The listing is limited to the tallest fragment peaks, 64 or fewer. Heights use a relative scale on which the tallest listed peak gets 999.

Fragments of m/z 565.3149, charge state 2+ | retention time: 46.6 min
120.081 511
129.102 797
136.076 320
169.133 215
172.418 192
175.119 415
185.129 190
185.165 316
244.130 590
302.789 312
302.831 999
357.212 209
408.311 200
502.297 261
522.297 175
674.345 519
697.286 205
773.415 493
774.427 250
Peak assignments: 175.12 = y1; 244.13 = b3; 357.21 = b4; 502.30 = y4; 674.35 = y6; 773.42 = y7
Rank 1: SGVIVGDDVLR
ID confidence: confident, 99%
Other candidates: none in contention
Modifications: none | Formula: C48H84N14O17 | Bonds covered: 5 of 10 | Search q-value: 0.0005 | Residues whose order the peaks leave open: S1-V3, G6-D7, D8-L10

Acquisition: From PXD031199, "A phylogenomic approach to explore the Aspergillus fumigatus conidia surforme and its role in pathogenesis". Conditions of this sample: material: conidial surface peptides (trypsin shaving); medium: potato dextrose agar. Protease for the digest: trypsin. Acquired on Q Exactive HF.